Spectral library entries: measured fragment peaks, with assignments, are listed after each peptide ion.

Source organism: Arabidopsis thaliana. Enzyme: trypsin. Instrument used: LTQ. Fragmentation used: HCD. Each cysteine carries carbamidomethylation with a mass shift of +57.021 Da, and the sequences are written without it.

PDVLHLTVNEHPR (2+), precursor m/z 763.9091
-----
mz 102.055 abund 5 = imm E
mz 110.071 abund 35 = imm H
mz 120.081 abund 5
mz 127.086 abund 20
mz 129.102 abund 16
mz 130.086 abund 4
mz 133.060 abund 4
mz 136.075 abund 38
mz 147.113 abund 10
mz 159.076 abund 5
mz 159.112 abund 4
mz 169.096 abund 5
mz 169.133 abund 8
mz 173.128 abund 5 = TV-CO internal
mz 175.119 abund 16 = y1
mz 185.091 abund 5 = a2
mz 185.164 abund 6
mz 186.087 abund 12
mz 187.107 abund 6
mz 190.096 abund 5
mz 197.127 abund 5
mz 199.070 abund 4
mz 201.122 abund 7 = TV internal
mz 213.086 abund 59 = b2
mz 217.081 abund 4
mz 223.155 abund 11 = LH-CO internal
mz 230.076 abund 5
mz 230.113 abund 5
mz 242.150 abund 4
mz 251.149 abund 31 = LH internal
mz 255.145 abund 5 = y2-NH3
mz 270.181 abund 5
mz 272.171 abund 42 = y2
mz 277.153 abund 4
mz 278.113 abund 5
mz 279.097 abund 4
mz 284.160 abund 7 = a3
mz 285.156 abund 5
mz 288.202 abund 4
mz 296.123 abund 6
mz 298.139 abund 5
mz 312.154 abund 100 = b3
mz 350.217 abund 10 = VLH internal
mz 357.139 abund 4
mz 363.128 abund 7
mz 364.232 abund 10 = LHL internal
mz 373.207 abund 6
mz 375.236 abund 6
mz 396.185 abund 4
mz 397.243 abund 20 = a4
mz 409.229 abund 27 = y3
mz 425.238 abund 24 = b4
mz 433.244 abund 5
mz 488.319 abund 4
mz 520.272 abund 7
mz 534.302 abund 35 = a5
mz 538.273 abund 6 = y4
mz 542.786 abund 8 = y9-H2O++
mz 543.280 abund 6 = y9-NH3++
mz 551.789 abund 54 = y9++
mz 554.220 abund 5
mz 562.297 abund 46 = b5
mz 608.333 abund 16 = y10++
mz 625.800 abund 4
mz 647.387 abund 10 = a6
mz 652.314 abund 21 = y5
mz 657.865 abund 18 = y11++
mz 675.381 abund 29 = b6
mz 715.380 abund 7 = y12++
mz 747.365 abund 5
mz 751.382 abund 22 = y6
mz 754.900 abund 12 = precursor-H2O++
mz 755.400 abund 19 = precursor-H2O++ isotope
mz 756.382 abund 4
mz 758.414 abund 5 = b7-H2O
mz 776.425 abund 8 = b7
mz 835.407 abund 5 = y7-NH3
mz 852.430 abund 89 = y7
mz 857.489 abund 4 = b8-H2O
mz 879.462 abund 4
mz 883.355 abund 6
mz 884.352 abund 8
mz 932.505 abund 5
mz 938.487 abund 4
mz 939.494 abund 10
mz 948.483 abund 5 = y8-NH3
mz 965.515 abund 80 = y8
mz 996.435 abund 4
mz 997.438 abund 8
mz 1053.525 abund 13
mz 1054.515 abund 11
mz 1055.489 abund 4
mz 1085.548 abund 4 = y9-NH3
mz 1102.571 abund 68 = y9
mz 1118.582 abund 6 = b10
mz 1124.557 abund 4
mz 1211.601 abund 5
mz 1215.660 abund 12 = y10
mz 1250.593 abund 4
mz 1255.643 abund 6 = b11
-----
Reliability: near certain, 99%

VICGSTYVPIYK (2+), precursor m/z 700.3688
-----
mz 101.071 abund 7
mz 110.071 abund 4
mz 120.081 abund 14
mz 127.050 abund 7
mz 128.106 abund 4
mz 129.102 abund 18 = y1-H2O
mz 130.086 abund 10 = y1-NH3
mz 131.081 abund 5
mz 131.117 abund 3
mz 133.043 abund 41 = imm C(cam)
mz 133.060 abund 3
mz 136.075 abund 33 = imm Y
mz 143.117 abund 3
mz 147.112 abund 21 = y1
mz 156.076 abund 4
mz 157.133 abund 3
mz 159.075 abund 6
mz 169.097 abund 4
mz 169.133 abund 5
mz 171.111 abund 4
mz 173.128 abund 10
mz 175.119 abund 6
mz 179.048 abund 4
mz 183.112 abund 4
mz 183.148 abund 5 = PI-CO internal
mz 185.129 abund 8
mz 185.164 abund 100 = a2
mz 187.144 abund 36
mz 199.180 abund 5
mz 201.123 abund 11
mz 211.143 abund 8 = PI internal
mz 213.159 abund 40 = b2
mz 215.139 abund 30
mz 217.136 abund 5
mz 218.059 abund 16 = CG internal
mz 227.173 abund 3
mz 228.133 abund 6
mz 230.076 abund 3
mz 233.163 abund 4
mz 261.157 abund 4
mz 262.141 abund 4
mz 263.137 abund 3 = YV internal
mz 274.119 abund 4 = IC internal
mz 276.100 abund 5
mz 283.143 abund 7
mz 284.196 abund 27
mz 292.163 abund 4 = y2-H2O
mz 296.196 abund 6
mz 301.113 abund 4
mz 303.167 abund 4
mz 305.090 abund 12 = CGS internal
mz 310.175 abund 28 = y2
mz 311.136 abund 3
mz 327.200 abund 3
mz 328.223 abund 7
mz 334.176 abund 8
mz 341.216 abund 3
mz 369.283 abund 5
mz 373.188 abund 9 = b3
mz 374.208 abund 6 = PIY internal
mz 388.127 abund 5
mz 391.233 abund 16
mz 397.280 abund 24
mz 416.247 abund 3
mz 442.158 abund 3
mz 459.184 abund 4
mz 466.265 abund 4
mz 502.306 abund 4
mz 508.236 abund 3
mz 510.253 abund 3
mz 520.312 abund 96 = y4
mz 526.300 abund 4
mz 551.190 abund 4
mz 554.296 abund 10
mz 569.199 abund 3
mz 576.278 abund 3
mz 585.283 abund 6 = y10-H2O++
mz 594.290 abund 5 = y10++
mz 600.339 abund 4
mz 619.380 abund 12 = y5
mz 625.334 abund 6
mz 640.269 abund 3
mz 650.259 abund 5
mz 668.271 abund 6
mz 684.309 abund 4
mz 782.448 abund 11 = y6
mz 813.358 abund 5
mz 829.478 abund 9
mz 883.492 abund 10 = y7
mz 942.382 abund 8
mz 942.601 abund 4
mz 970.531 abund 8 = y8
mz 971.518 abund 3
mz 1026.502 abund 4
mz 1027.542 abund 22 = y9
mz 1073.442 abund 12
mz 1087.517 abund 3
mz 1088.526 abund 3
mz 1186.529 abund 9
mz 1187.569 abund 24 = y10
-----
Reliability: near certain, 99%